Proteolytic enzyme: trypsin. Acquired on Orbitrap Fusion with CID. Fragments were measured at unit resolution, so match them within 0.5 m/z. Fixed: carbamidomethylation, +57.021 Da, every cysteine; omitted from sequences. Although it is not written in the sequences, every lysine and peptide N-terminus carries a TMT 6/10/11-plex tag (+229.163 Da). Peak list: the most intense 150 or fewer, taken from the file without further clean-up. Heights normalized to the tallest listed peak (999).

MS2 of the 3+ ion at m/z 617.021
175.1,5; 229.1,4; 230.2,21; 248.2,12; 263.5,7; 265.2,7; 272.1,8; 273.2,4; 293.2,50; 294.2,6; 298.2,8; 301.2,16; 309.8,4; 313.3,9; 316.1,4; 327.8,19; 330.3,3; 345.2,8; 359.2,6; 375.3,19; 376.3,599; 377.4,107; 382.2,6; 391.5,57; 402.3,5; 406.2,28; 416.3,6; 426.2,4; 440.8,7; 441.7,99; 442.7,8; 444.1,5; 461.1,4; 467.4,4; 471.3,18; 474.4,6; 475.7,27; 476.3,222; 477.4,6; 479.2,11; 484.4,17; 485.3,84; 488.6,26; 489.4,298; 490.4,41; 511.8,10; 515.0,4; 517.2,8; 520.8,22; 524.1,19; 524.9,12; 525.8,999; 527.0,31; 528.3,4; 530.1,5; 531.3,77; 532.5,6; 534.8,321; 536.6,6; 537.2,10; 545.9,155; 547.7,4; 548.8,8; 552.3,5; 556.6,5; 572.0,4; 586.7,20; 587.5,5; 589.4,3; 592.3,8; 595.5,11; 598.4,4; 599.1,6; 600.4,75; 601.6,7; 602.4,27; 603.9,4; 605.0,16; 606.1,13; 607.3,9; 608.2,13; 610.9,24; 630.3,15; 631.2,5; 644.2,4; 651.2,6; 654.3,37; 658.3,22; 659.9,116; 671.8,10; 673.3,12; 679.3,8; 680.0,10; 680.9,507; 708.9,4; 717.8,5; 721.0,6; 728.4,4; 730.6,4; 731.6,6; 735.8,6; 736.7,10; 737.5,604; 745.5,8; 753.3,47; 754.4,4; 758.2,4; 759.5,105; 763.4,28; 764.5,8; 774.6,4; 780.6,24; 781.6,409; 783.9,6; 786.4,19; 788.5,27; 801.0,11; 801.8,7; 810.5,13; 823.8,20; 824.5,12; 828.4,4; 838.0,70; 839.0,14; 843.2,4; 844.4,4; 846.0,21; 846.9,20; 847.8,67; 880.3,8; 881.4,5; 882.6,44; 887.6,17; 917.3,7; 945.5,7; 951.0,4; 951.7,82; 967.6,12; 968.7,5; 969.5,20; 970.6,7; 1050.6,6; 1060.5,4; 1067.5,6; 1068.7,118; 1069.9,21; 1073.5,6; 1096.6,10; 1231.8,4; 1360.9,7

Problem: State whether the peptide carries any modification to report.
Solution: No modification to report.

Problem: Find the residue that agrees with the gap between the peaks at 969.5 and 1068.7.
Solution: The residue matching the gap of 99.2 is valine (V), residue mass 99.1.

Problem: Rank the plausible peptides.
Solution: {"APQQVESVYELK": "firm"}

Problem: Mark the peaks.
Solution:
m/z 525.8: b8-H2O++
m/z 737.5: b11++
m/z 376.3: y1
m/z 680.9: b10++
m/z 781.6: y4
m/z 534.8: b8++
m/z 489.4: y2
m/z 476.3: b7-H2O++
m/z 1068.7: b8
m/z 377.4: y1 iso1
m/z 441.7: b6++
m/z 485.3: b7++
m/z 600.4: y3-H2O
m/z 391.5: y4++
m/z 882.6: b6
m/z 490.4: y2 iso1
m/z 763.4: y4-H2O
m/z 1069.9: b8 iso1
m/z 969.5: b7
m/z 764.5: y4-H2O iso1
m/z 601.6: y3-H2O iso1
m/z 970.6: b7 iso1

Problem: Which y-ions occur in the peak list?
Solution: y1, y2 and y4.